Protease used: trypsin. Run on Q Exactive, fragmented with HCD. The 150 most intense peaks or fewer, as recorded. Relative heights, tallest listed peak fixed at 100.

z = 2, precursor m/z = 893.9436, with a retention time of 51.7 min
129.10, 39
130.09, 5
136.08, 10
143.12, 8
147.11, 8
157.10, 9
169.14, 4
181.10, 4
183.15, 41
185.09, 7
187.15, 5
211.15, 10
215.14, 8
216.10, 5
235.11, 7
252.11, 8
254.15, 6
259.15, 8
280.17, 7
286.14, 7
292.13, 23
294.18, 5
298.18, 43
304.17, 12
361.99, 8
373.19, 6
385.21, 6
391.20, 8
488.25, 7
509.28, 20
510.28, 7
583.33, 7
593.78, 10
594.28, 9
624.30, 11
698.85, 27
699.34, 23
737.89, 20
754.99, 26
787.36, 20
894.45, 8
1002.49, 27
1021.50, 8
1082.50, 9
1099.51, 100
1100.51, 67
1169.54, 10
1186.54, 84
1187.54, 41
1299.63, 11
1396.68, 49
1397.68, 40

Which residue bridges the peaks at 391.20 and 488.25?
The match is proline (P): gap 97.05, residue mass 97.05.

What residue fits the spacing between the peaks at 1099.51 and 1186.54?
With a residue mass of 87.03, serine (S) matches the gap of 87.03.

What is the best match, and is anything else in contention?
VGFSPISPSQYDTNFK (prob. 99%)

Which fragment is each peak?
1099.51 [y9], 1186.54 [y10], 1100.51 [y9 M+1], 1396.68 [y12], 298.18 [int(SPI)], 183.15 [int(PI-28)], 1187.54 [y10 M+1], 1397.68 [y12 M+1], 129.10 [a2], 698.85 [y12^2], 699.34 [y12^2 M+1], 292.13 [int(QY)], 787.36 [y6], 509.28 [y4], 304.17 [b3], 624.30 [y5], 1299.63 [y11], 211.15 [int(PI)], 593.78 [y10^2], 136.08 [Y immonium], 157.10 [b2], 594.28 [y10^2 M+1], 1082.50 [y9-17], 147.11 [y1], 391.20 [b4], 488.25 [b5], 510.28 [y4 M+1], 280.17 [int(SPI-18)], 185.09 [int(SP)], 235.11 [int(FS)], 583.33 [b6-18], 373.19 [b4-18], 130.09 [y1-17], 294.18 [y2], 216.10 [int(SQ)]

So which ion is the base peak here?
Peak at m/z 1099.51, assigned y9: the last 9 residues (PSQYDTNFK), charge 1+.